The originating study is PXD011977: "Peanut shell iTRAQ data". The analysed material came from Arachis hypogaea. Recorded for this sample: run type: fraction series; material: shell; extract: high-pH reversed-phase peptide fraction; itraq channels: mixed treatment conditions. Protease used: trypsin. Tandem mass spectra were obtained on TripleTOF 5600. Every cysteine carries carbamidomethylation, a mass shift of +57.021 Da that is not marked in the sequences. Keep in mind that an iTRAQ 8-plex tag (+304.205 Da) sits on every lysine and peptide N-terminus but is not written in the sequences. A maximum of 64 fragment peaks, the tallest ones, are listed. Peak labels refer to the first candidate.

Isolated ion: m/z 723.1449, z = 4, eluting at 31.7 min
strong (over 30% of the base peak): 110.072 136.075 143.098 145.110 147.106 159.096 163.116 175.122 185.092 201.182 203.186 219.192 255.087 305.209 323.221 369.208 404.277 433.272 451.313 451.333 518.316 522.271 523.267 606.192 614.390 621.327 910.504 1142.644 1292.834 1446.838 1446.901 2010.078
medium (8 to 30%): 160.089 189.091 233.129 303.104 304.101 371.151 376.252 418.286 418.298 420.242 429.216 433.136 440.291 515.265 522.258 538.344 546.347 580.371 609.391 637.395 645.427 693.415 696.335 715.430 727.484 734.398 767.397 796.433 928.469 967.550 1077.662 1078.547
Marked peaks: {"y1 +R": 175.122, "y4 +PSY": 522.271, "y5 +V": 621.327, "b1 +Q": 433.272, "b2 +L": 546.347, "b3 +V": 645.427, "b7": 1292.834, "y17-H2O++": 1078.547, "imm. Y": 136.075}
Peptide matches:
1) QLVASGKPDNFGGEFLVPSYR: 0.90
Chemical formula: C118[13C]14H205N33[15N]2O37; Error: -4.9 ppm; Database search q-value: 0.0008